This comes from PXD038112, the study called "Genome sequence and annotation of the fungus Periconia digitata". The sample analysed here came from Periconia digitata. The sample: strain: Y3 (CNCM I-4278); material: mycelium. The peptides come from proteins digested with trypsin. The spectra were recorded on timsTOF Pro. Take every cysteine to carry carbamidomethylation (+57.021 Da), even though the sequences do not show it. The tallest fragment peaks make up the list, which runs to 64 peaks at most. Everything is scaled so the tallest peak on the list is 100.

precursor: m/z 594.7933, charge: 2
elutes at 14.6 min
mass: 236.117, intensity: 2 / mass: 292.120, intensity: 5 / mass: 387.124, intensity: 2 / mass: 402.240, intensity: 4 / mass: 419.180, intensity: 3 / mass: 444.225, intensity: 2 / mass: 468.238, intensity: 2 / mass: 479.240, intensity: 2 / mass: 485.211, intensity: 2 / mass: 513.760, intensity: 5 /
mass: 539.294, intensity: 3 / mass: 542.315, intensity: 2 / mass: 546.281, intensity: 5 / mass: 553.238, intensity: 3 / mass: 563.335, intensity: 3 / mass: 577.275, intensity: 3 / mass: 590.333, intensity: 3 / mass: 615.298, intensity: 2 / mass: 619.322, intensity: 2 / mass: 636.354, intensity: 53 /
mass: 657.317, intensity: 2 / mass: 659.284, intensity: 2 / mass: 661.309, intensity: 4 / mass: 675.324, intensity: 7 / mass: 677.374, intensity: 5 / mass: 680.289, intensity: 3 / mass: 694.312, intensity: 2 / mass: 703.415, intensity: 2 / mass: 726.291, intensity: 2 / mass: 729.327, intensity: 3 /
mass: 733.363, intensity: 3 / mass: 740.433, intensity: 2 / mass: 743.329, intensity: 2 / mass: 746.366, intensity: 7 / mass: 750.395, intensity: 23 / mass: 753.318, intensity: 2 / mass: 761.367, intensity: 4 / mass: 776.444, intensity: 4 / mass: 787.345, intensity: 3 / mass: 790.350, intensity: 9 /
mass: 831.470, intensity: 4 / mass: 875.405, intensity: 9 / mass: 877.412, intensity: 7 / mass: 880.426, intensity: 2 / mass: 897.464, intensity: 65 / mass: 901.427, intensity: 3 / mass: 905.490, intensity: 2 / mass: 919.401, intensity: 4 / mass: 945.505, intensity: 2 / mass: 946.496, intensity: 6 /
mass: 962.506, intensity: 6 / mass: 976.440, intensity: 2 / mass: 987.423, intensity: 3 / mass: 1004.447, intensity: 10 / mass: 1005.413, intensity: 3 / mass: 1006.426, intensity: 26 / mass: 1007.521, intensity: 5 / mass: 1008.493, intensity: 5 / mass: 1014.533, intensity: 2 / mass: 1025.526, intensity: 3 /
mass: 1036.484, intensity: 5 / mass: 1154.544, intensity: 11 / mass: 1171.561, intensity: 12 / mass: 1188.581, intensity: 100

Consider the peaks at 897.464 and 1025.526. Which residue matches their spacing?
They sit 128.062 apart, and that matches glutamine (Q) (residue mass 128.059).

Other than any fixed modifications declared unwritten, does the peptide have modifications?
No, none to report.

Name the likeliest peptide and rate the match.
YQFNPHLNR
Confidence: secure

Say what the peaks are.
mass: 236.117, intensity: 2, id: unassigned / mass: 292.120, intensity: 5, id: unassigned / mass: 387.124, intensity: 2, id: unassigned / mass: 402.240, intensity: 4, id: y3 / mass: 419.180, intensity: 3, id: unassigned / mass: 444.225, intensity: 2, id: unassigned / mass: 468.238, intensity: 2, id: unassigned / mass: 479.240, intensity: 2, id: unassigned / mass: 485.211, intensity: 2, id: unassigned / mass: 513.760, intensity: 5, id: unassigned /
mass: 539.294, intensity: 3, id: unassigned / mass: 542.315, intensity: 2, id: unassigned / mass: 546.281, intensity: 5, id: unassigned / mass: 553.238, intensity: 3, id: b4 / mass: 563.335, intensity: 3, id: unassigned / mass: 577.275, intensity: 3, id: unassigned / mass: 590.333, intensity: 3, id: unassigned / mass: 615.298, intensity: 2, id: unassigned / mass: 619.322, intensity: 2, id: y5-17 / mass: 636.354, intensity: 53, id: y5 /
mass: 657.317, intensity: 2, id: unassigned / mass: 659.284, intensity: 2, id: unassigned / mass: 661.309, intensity: 4, id: unassigned / mass: 675.324, intensity: 7, id: unassigned / mass: 677.374, intensity: 5, id: unassigned / mass: 680.289, intensity: 3, id: unassigned / mass: 694.312, intensity: 2, id: unassigned / mass: 703.415, intensity: 2, id: unassigned / mass: 726.291, intensity: 2, id: unassigned / mass: 729.327, intensity: 3, id: unassigned /
mass: 733.363, intensity: 3, id: y6-17 / mass: 740.433, intensity: 2, id: unassigned / mass: 743.329, intensity: 2, id: unassigned / mass: 746.366, intensity: 7, id: unassigned / mass: 750.395, intensity: 23, id: y6 / mass: 753.318, intensity: 2, id: unassigned / mass: 761.367, intensity: 4, id: unassigned / mass: 776.444, intensity: 4, id: unassigned / mass: 787.345, intensity: 3, id: b6 / mass: 790.350, intensity: 9, id: unassigned /
mass: 831.470, intensity: 4, id: unassigned / mass: 875.405, intensity: 9, id: unassigned / mass: 877.412, intensity: 7, id: unassigned / mass: 880.426, intensity: 2, id: unassigned / mass: 897.464, intensity: 65, id: y7 / mass: 901.427, intensity: 3, id: unassigned / mass: 905.490, intensity: 2, id: unassigned / mass: 919.401, intensity: 4, id: unassigned / mass: 945.505, intensity: 2, id: unassigned / mass: 946.496, intensity: 6, id: unassigned /
mass: 962.506, intensity: 6, id: unassigned / mass: 976.440, intensity: 2, id: unassigned / mass: 987.423, intensity: 3, id: unassigned / mass: 1004.447, intensity: 10, id: unassigned / mass: 1005.413, intensity: 3, id: unassigned / mass: 1006.426, intensity: 26, id: unassigned / mass: 1007.521, intensity: 5, id: unassigned / mass: 1008.493, intensity: 5, id: y8-17 / mass: 1014.533, intensity: 2, id: unassigned / mass: 1025.526, intensity: 3, id: y8 /
mass: 1036.484, intensity: 5, id: unassigned / mass: 1154.544, intensity: 11, id: unassigned / mass: 1171.561, intensity: 12, id: unassigned / mass: 1188.581, intensity: 100, id: prec